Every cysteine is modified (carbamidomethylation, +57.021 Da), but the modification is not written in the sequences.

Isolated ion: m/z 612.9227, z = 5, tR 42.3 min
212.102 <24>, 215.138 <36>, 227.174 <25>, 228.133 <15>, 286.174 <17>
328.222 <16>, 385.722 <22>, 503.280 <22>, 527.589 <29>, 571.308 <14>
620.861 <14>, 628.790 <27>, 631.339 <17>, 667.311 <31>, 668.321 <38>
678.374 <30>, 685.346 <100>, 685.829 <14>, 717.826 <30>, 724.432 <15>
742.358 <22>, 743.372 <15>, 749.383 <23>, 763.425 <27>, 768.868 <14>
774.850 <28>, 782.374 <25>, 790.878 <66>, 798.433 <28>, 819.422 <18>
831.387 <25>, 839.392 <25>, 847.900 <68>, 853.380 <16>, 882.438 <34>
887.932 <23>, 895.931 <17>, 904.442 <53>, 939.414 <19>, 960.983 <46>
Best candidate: no confident match
Observed mass: 3059.577 Da

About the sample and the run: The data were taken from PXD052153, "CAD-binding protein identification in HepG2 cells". Taxonomy: Homo sapiens. Sample conditions: strain: HepG2; material: cell lysate; genotype: stable expression of FLAG-tagged CAD; treatment: pull-down with bait FLAG-CAD; extract: anti-FLAG M2 affinity purification, on-bead tryptic digest. The proteins underwent trypsin digestion. The measurements used Q Exactive as the mass spectrometer and HCD for fragmentation.